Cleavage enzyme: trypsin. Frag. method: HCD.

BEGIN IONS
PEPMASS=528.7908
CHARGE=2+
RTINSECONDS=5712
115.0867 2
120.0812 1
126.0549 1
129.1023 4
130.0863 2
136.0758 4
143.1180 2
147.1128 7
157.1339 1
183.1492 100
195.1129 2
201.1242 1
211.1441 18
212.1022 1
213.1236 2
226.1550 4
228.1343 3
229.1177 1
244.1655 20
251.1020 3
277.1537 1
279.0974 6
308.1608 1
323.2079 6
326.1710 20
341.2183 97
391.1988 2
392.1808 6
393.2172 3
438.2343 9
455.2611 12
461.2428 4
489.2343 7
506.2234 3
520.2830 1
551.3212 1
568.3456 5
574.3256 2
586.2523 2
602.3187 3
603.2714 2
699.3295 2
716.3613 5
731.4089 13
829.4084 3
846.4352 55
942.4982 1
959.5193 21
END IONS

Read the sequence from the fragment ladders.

The precursor at m/z 528.7908 with charge 2+ has a neutral mass of 1055.567 Da.

y ladder from the C-terminus, baseline water + proton = 19.018:
y1 147.1128: +128.0950 = K
y2 244.1655: +97.0527 = P
y3 341.2183: +97.0528 = P
y4 455.2611: +114.0428 = N
y5 568.3456: +113.0845 = L/I
y6 731.4089: +163.0633 = Y
y7 846.4352: +115.0263 = D
y8 959.5193: +113.0841 = L/I
Gap between the last y ion and the whole peptide (MH+): 97.06 = P

b series, N-terminal residue first, counted from a proton (1.007):
b2 211.1441: +210.1368 = a gap, perhaps L/I + P
b3 326.1710: +115.0269 = D
b4 489.2343: +163.0633 = Y
b5 602.3187: +113.0844 = L/I
b6 716.3613: +114.0426 = N
Mass difference, last b ion to MH+ minus H2O: 322.20 = a gap, not read here

So the match is PIDYLNPPK, and its mass works out to 1055.565 Da. Note that the steps do not separate L from I.

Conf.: 99%
Fragment matches:
  129.10 y(1)-H2O
  130.09 y(1)-NH3
  136.08 immonium Y
  147.11 y(1)
  183.15 a(2)
  195.11 int(PP)
  201.12 int(ID-CO)
  211.14 b(2)
  212.10 int(NP)
  226.16 y(2)-H2O
  228.13 y(4)^2
  229.12 int(ID)
  244.17 y(2)
  251.10 int(DY-CO)
  277.15 int(YL)
  279.10 int(DY)
  308.16 b(3)-H2O
  323.21 y(3)-H2O
  326.17 b(3)
  341.22 y(3)
  391.20 int(YLN)
  392.18 int(IDY)
  438.23 y(4)-NH3
  455.26 y(4)
  461.24 a(4)
  489.23 b(4)
  506.22 int(DYLN)
  551.32 y(5)-NH3
  568.35 y(5)
  574.33 a(5)
  602.32 b(5)
  699.33 b(6)-NH3
  716.36 b(6)
  731.41 y(6)
  829.41 y(7)-NH3
  846.44 y(7)
  942.50 y(8)-NH3
  959.52 y(8)